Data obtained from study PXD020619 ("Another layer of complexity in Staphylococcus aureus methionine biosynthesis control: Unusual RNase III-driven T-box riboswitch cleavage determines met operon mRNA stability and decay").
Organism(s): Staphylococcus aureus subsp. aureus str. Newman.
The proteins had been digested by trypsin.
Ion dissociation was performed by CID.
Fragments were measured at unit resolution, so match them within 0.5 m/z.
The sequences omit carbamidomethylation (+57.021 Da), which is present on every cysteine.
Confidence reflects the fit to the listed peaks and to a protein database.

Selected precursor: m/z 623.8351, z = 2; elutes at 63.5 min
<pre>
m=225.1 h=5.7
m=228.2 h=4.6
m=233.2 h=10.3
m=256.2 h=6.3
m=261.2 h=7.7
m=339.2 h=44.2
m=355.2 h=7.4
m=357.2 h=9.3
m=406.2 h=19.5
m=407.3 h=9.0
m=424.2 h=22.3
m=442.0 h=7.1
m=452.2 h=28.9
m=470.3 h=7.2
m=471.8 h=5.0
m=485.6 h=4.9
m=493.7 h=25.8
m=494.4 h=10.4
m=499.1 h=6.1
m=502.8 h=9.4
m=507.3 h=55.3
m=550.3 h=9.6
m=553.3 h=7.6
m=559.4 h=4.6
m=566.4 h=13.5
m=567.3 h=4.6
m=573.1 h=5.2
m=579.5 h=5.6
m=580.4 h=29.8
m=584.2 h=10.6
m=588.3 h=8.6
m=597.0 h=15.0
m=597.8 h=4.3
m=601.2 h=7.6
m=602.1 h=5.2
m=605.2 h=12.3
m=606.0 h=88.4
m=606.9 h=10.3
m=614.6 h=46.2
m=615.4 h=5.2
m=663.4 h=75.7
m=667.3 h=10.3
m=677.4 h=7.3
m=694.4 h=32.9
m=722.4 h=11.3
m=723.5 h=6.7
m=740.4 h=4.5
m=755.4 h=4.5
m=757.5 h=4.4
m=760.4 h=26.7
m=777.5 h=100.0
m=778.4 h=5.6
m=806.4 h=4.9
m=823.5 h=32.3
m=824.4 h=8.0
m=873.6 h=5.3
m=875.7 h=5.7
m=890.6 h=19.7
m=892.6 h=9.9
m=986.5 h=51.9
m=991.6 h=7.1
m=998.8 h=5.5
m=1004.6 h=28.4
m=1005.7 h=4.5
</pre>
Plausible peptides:
1. ELNLNGVTSTAK, probability 99%
Formula: C52H91N15O20
Calculated mass: 1245.6565 Da
Mass error: -0.7 ppm
Explained intensity: 62%
Bonds covered: 8 of 11
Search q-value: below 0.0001
Protein's organism: Staphylococcus aureus
Residues the ladder does not order: S9-K12
Ion assignments: b2-H2O 225.1, b3-H2O 339.2, b3 357.2, y4 406.2, b4-H2O 452.2, b4 470.3, y10++ 502.8, y5 507.3, y11++ 559.4, b5-H2O 566.4, b5 584.2, y6-H2O 588.3, y6 606.0, y6 iso1 606.9, prec-H2O++ 614.6, y7 663.4, b7-H2O 722.4, b7 740.4, y8-NH3 760.4, y8 777.5, y8 iso1 778.4, b8-H2O 823.5, y9 890.6, y10 1004.6, y10 iso1 1005.7